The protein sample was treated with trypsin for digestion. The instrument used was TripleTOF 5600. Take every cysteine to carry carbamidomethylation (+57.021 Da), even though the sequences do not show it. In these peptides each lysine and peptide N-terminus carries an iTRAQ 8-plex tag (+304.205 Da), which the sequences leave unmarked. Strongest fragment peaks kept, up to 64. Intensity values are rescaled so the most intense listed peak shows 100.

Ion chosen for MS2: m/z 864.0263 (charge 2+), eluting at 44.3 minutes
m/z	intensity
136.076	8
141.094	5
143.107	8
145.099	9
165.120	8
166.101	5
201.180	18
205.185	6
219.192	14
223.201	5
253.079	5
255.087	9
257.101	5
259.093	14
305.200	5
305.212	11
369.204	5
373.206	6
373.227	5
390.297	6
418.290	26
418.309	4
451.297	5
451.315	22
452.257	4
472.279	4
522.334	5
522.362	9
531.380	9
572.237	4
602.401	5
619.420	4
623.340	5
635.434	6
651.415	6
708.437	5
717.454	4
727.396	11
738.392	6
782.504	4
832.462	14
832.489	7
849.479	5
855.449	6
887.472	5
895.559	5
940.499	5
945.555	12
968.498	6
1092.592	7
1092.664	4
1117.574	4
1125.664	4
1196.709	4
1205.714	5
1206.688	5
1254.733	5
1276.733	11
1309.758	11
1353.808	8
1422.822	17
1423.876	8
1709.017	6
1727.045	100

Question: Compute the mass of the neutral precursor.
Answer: Evaluating 2 × (m/z − 1.00728) gives 1726.038 Da.

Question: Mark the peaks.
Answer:
y(1) +K: 451.315
y(2) +A: 522.362
y(3) +L: 635.434
y(4) +F: 782.504
y(7) +DDL: 1125.664
y(9) +LA: 1309.758
b(1) +L: 418.290
b(2) +L: 531.380
b(4) +AD: 717.454
b(5) +D: 832.462
b(6) +L: 945.555
b(8) +FL: 1205.714
b(9) +A: 1276.733
a(1): 390.297
p: 1727.045
whole tag: 305.212

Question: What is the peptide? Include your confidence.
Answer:
1. LLADDLFLAK [almost certain, 99%]